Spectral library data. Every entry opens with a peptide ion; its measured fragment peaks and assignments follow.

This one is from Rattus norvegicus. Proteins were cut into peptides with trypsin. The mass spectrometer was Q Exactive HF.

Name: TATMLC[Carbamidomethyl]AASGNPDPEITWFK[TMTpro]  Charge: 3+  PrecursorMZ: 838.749
Ion at 120.081, int. 4 <imm(F)>
Ion at 145.097, int. 4 <a2>
Ion at 159.092, int. 34 <imm(W)>
Ion at 173.092, int. 5 <b2>
Ion at 199.108, int. 10 <internal-PE-CO>
Ion at 213.087, int. 14 <internal-PD>
Ion at 215.139, int. 3 <internal-IT>
Ion at 227.103, int. 33 <internal-PE>
Ion at 230.170, int. 5
Ion at 232.075, int. 2 <internal-C[Carbamidomethyl]A>
Ion at 233.095, int. 3 <internal-TM>
Ion at 256.129, int. 8 <b3-H2O>
Ion at 259.103, int. 2 <internal-SGN>
Ion at 260.139, int. 8 <internal-TW-CO>
Ion at 274.140, int. 9 <b3>
Ion at 288.133, int. 7 <internal-TW>
Ion at 303.112, int. 4 <internal-C[Carbamidomethyl]AA>
Ion at 305.214, int. 4 <tag ion>
Ion at 312.192, int. 3
Ion at 340.187, int. 12 <internal-PEI>
Ion at 387.170, int. 7 <b4-H2O>
Ion at 388.288, int. 4
Ion at 405.180, int. 4 <b4>
Ion at 423.224, int. 12
Ion at 439.182, int. 9 <internal-PDPE>
Ion at 441.234, int. 6 <internal-PEIT>
Ion at 450.317, int. 4
Ion at 451.320, int. 54 <y1>
Ion at 471.183, int. 2
Ion at 490.269, int. 3 <a5>
Ion at 500.254, int. 5 <b5-H2O>
Ion at 518.264, int. 5 <b5>
Ion at 542.219, int. 3
Ion at 552.266, int. 4 <internal-PDPEI>
Ion at 561.208, int. 4
Ion at 597.386, int. 8
Ion at 598.388, int. 100 <y2>
Ion at 622.319, int. 4
Ion at 630.274, int. 3
Ion at 635.304, int. 5
Ion at 653.312, int. 3 <internal-PDPEIT>
Ion at 660.284, int. 3 <b6-H2O>
Ion at 678.295, int. 3 <b6>
Ion at 731.322, int. 6 <b7-H2O>
Ion at 749.333, int. 5 <b7>
Ion at 767.441, int. 6 <y3-NH3>
Ion at 773.287, int. 3
Ion at 778.463, int. 6
Ion at 783.466, int. 3
Ion at 784.467, int. 42 <y3>
Ion at 802.359, int. 7 <b8-H2O>
Ion at 820.371, int. 5 <b8>
Ion at 832.456, int. 10
Ion at 884.514, int. 3
Ion at 885.515, int. 48 <y4>
Ion at 889.394, int. 3 <b9-H2O>
Ion at 946.413, int. 3 <b10-H2O>
Ion at 998.600, int. 9 <y5>
Ion at 1060.455, int. 3 <b11-H2O>
Ion at 1078.466, int. 7 <b11>
Ion at 1127.645, int. 3 <y6>
Ion at 1206.685, int. 4 <y7-H2O>
Ion at 1224.695, int. 16 <y7>
Ion at 1290.546, int. 3 <b13>
Probability: 0.99

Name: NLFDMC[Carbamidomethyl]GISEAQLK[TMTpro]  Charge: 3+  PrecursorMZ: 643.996
Ion at 110.071, int. 16
Ion at 120.081, int. 38 <imm(F)>
Ion at 136.076, int. 6
Ion at 155.118, int. 5
Ion at 157.097, int. 5
Ion at 183.113, int. 7
Ion at 185.092, int. 6
Ion at 189.087, int. 5
Ion at 197.128, int. 7
Ion at 199.071, int. 4
Ion at 200.103, int. 6
Ion at 200.139, int. 31 <a2>
Ion at 213.087, int. 5
Ion at 217.082, int. 10
Ion at 228.134, int. 10 <b2>
Ion at 230.170, int. 9
Ion at 231.098, int. 6
Ion at 233.180, int. 4
Ion at 305.215, int. 13 <tag ion>
Ion at 318.146, int. 4
Ion at 323.225, int. 6
Ion at 375.202, int. 5 <b3>
Ion at 388.288, int. 8
Ion at 404.283, int. 5
Ion at 418.299, int. 12
Ion at 447.289, int. 5
Ion at 451.320, int. 100 <y1>
Ion at 475.320, int. 8
Ion at 490.229, int. 5 <b4>
Ion at 508.342, int. 4
Ion at 548.373, int. 63
Ion at 549.337, int. 11
Ion at 560.374, int. 4
Ion at 564.404, int. 50 <y2>
Ion at 635.406, int. 4
Ion at 636.407, int. 6
Ion at 663.382, int. 4
Ion at 664.386, int. 5
Ion at 665.382, int. 11
Ion at 674.453, int. 6 <y3-H2O>
Ion at 675.436, int. 13 <y3-NH3>
Ion at 689.416, int. 4
Ion at 692.463, int. 13 <y3>
Ion at 732.458, int. 11
Ion at 733.461, int. 28
Ion at 749.397, int. 7
Ion at 763.500, int. 9 <y4>
Ion at 764.431, int. 3
Ion at 765.434, int. 5
Ion at 766.431, int. 17
Ion at 814.405, int. 6
Ion at 816.516, int. 4
Ion at 839.323, int. 5
Ion at 855.464, int. 6
Ion at 913.498, int. 4
Ion at 965.505, int. 5
Ion at 981.513, int. 6
Ion at 982.522, int. 9
Ion at 983.522, int. 17
Ion at 1000.533, int. 16
Ion at 1081.591, int. 5
Ion at 1083.575, int. 15
Ion at 1099.601, int. 4
Ion at 1182.644, int. 4
Probability: 0.99

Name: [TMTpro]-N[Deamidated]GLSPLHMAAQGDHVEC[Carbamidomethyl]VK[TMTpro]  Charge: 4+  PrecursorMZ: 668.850
Ion at 110.071, int. 100 <imm(H)>
Ion at 120.081, int. 3
Ion at 136.076, int. 4
Ion at 230.170, int. 5
Ion at 269.107, int. 5 <internal-HM>
Ion at 305.214, int. 4 <tag ion>
Ion at 323.225, int. 4
Ion at 420.241, int. 16 <b1>
Ion at 451.320, int. 32 <y1>
Ion at 477.263, int. 5 <b2>
Ion at 550.388, int. 12 <y2>
Ion at 580.248, int. 4
Ion at 590.347, int. 11 <b3>
Ion at 640.325, int. 5
Ion at 659.368, int. 24 <b4-H2O>
Ion at 677.379, int. 35 <b4>
Ion at 710.419, int. 25 <y3>
Ion at 711.288, int. 10
Ion at 756.421, int. 4 <b5-H2O>
Ion at 774.431, int. 4 <b5>
Ion at 820.351, int. 5
Ion at 821.450, int. 6 <y4-H2O>
Ion at 839.462, int. 44 <y4>
Ion at 848.346, int. 7
Ion at 859.520, int. 14 <a6>
Ion at 887.515, int. 56 <b6>
Ion at 938.529, int. 13 <y5>
Ion at 939.399, int. 4
Ion at 996.579, int. 11 <a7>
Ion at 1024.574, int. 31 <b7>
Ion at 1075.589, int. 9 <y6>
Ion at 1076.461, int. 4
Ion at 1155.615, int. 12 <b8>
Ion at 1175.621, int. 3
Ion at 1181.642, int. 5
Ion at 1226.651, int. 17 <b9>
Ion at 1247.638, int. 6 <y8>
Ion at 1297.689, int. 10 <b10>
Ion at 1359.705, int. 5
Ion at 1361.646, int. 5
Ion at 1425.748, int. 6 <b11>
Ion at 1446.731, int. 10 <y10>
Ion at 1482.769, int. 3 <b12>
Ion at 1488.677, int. 4
Ion at 1493.691, int. 3
Ion at 1499.758, int. 3 <y11-H2O>
Ion at 1517.770, int. 22 <y11>
Ion at 1580.771, int. 3 <b13-NH3>
Ion at 1597.795, int. 48 <b13>
Ion at 1629.746, int. 4
Ion at 1630.796, int. 4 <y12-H2O>
Ion at 1648.809, int. 26 <y12>
Ion at 1688.845, int. 4
Ion at 1706.859, int. 23 <a14>
Ion at 1734.852, int. 19 <b14>
Ion at 1785.867, int. 19 <y13>
Ion at 1828.894, int. 3
Ion at 1833.917, int. 6 <b15>
Ion at 1844.924, int. 5
Ion at 1849.938, int. 12
Ion at 1962.968, int. 6 <b16>
Ion at 1996.005, int. 5 <y15>
Ion at 2005.059, int. 18
Ion at 2671.515, int. 6
Probability: 0.99

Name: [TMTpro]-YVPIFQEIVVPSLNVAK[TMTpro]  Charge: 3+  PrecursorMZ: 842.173
Ion at 120.081, int. 23 <imm(F)>
Ion at 157.097, int. 1 <internal-PS-CO>
Ion at 165.102, int. 4
Ion at 167.081, int. 2 <internal-PS-H2O>
Ion at 185.092, int. 3 <internal-PS>
Ion at 197.128, int. 1 <internal-VP>
Ion at 228.134, int. 1 <internal-LN>
Ion at 230.113, int. 1 <internal-QE-CO>
Ion at 230.170, int. 2
Ion at 240.098, int. 1 <internal-QE-H2O>
Ion at 241.082, int. 2
Ion at 243.134, int. 1 <internal-EI>
Ion at 258.108, int. 15 <internal-QE>
Ion at 276.134, int. 20 <internal-FQ>
Ion at 280.166, int. 3 <internal-PSL-H2O>
Ion at 298.176, int. 2 <internal-PSL>
Ion at 305.214, int. 2 <tag ion>
Ion at 371.192, int. 2 <internal-QEI>
Ion at 377.182, int. 1
Ion at 388.150, int. 4
Ion at 388.288, int. 2
Ion at 395.193, int. 1
Ion at 405.177, int. 16 <internal-FQE>
Ion at 412.220, int. 6 <internal-PSLN>
Ion at 451.320, int. 16 <y1>
Ion at 468.277, int. 8 <b1>
Ion at 483.292, int. 2
Ion at 486.271, int. 5 <internal-PIFQ>
Ion at 522.357, int. 30 <y2>
Ion at 539.351, int. 2 <a2>
Ion at 566.348, int. 2
Ion at 567.346, int. 44 <b2>
Ion at 582.324, int. 2 <internal-PSLNVA>
Ion at 587.319, int. 1
Ion at 615.314, int. 8 <internal-PIFQE>
Ion at 621.425, int. 9 <y3>
Ion at 633.353, int. 1
Ion at 664.399, int. 11 <b3>
Ion at 728.388, int. 1
Ion at 735.468, int. 14 <y4>
Ion at 748.364, int. 2
Ion at 749.487, int. 5 <a4>
Ion at 776.480, int. 3
Ion at 777.482, int. 100 <b4>
Ion at 803.474, int. 1
Ion at 827.463, int. 1
Ion at 848.552, int. 4 <y5>
Ion at 896.555, int. 3 <a5>
Ion at 924.551, int. 55 <b5>
Ion at 935.584, int. 5 <y6>
Ion at 941.577, int. 3
Ion at 946.553, int. 1
Ion at 1013.623, int. 2
Ion at 1015.613, int. 4 <y7-NH3>
Ion at 1020.564, int. 5
Ion at 1032.637, int. 74 <y7>
Ion at 1052.610, int. 18 <b6>
Ion at 1131.706, int. 8 <y8>
Ion at 1181.652, int. 53 <b7>
Ion at 1186.609, int. 1
Ion at 1230.774, int. 4 <y9>
Ion at 1294.737, int. 9 <b8>
Ion at 1393.806, int. 6 <b9>
Ion at 1492.874, int. 3 <b10>
Probability: 0.99